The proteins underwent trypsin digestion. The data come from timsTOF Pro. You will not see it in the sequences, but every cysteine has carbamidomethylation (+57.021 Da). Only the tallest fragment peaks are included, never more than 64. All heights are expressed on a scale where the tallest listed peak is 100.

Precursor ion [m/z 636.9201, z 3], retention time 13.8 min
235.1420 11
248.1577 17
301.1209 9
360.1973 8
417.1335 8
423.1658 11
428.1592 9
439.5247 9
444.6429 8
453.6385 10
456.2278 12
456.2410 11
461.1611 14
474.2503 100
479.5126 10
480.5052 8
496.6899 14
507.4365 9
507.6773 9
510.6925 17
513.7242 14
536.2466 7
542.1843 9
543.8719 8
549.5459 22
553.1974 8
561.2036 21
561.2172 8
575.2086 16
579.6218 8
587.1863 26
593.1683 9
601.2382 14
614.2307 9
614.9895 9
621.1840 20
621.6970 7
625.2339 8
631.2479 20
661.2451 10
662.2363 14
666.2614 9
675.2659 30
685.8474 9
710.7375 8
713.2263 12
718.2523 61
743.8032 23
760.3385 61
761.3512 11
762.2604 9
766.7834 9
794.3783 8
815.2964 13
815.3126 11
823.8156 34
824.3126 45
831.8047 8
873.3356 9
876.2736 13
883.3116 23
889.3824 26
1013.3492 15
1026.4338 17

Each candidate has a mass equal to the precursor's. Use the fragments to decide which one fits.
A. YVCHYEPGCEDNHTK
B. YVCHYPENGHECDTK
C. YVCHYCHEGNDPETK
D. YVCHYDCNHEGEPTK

Chosen: C (YVCHYCHEGNDPETK). Series b and y, matched ions: 5 for A, 5 for B, 15 for C and 8 for D.

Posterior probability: 99%
Peak assignments:
248.1577,y_2
474.2503,y_4
760.3385,y_7
889.3824,y_8
1026.4338,y_9
513.7242,y_9 2+
675.2659,y_11 2+
743.8032,y_12 2+
823.8156,y_13 2+
549.5459,y_13 3+
873.3356,y_14 2+
423.1658,b_3
883.3116,b_6
510.6925,b_7 2+
575.2086,b_8 2+
718.2523,b_11 2+
766.7834,b_12 2+
456.2410,y_4-H2O
666.2614,y_11-H2O 2+
815.2964,y_13-NH3 2+
235.1420,a_2
631.2479,precursor-NH3 3+
621.1840,int. CHYC
824.3126,y_13 2+ isotope